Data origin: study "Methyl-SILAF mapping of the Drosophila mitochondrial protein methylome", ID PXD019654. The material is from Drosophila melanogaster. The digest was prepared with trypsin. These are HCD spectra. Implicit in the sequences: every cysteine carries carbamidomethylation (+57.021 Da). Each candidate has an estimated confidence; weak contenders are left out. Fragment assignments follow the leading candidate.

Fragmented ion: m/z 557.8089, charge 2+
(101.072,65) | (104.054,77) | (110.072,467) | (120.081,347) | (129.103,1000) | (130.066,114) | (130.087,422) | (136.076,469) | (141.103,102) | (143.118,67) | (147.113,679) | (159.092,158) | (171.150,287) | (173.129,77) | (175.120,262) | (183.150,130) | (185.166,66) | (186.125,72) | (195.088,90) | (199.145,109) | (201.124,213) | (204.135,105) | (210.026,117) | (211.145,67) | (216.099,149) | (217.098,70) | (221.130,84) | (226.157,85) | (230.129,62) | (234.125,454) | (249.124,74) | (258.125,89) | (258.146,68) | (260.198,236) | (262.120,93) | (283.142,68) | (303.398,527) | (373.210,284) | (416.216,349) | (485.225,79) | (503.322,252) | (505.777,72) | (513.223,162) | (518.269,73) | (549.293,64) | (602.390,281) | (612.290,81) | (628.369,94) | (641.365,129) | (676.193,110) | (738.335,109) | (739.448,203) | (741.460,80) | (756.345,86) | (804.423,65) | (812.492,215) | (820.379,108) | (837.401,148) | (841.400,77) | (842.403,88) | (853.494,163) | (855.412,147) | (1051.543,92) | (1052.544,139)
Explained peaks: 147.11 y1 | 260.20 y2 | 503.32 y5 | 602.39 y6 | 739.45 y7 | 853.49 y8 | 262.12 b2 | 513.22 b4 | 612.29 b5 | 756.35 b7 | 855.41 b8 | 129.10 y1-H2O | 130.09 y1-NH3 | 738.34 b7-H2O | 837.40 b8-H2O | 234.13 a2 | 485.23 a4 | 549.29 p-NH3 2+ | 110.07 imm(H) | 120.08 imm(F)
Candidate: NFNHVGSVLK, 0.99
Modifications: none
Elemental formula: C50H79N15O14
Calculated monoisotopic mass: 1113.5931 Da
Mass error: +9.1 ppm
Bond coverage: 7 of 9
Residues the ladder does not order: N1-F2, G6-S7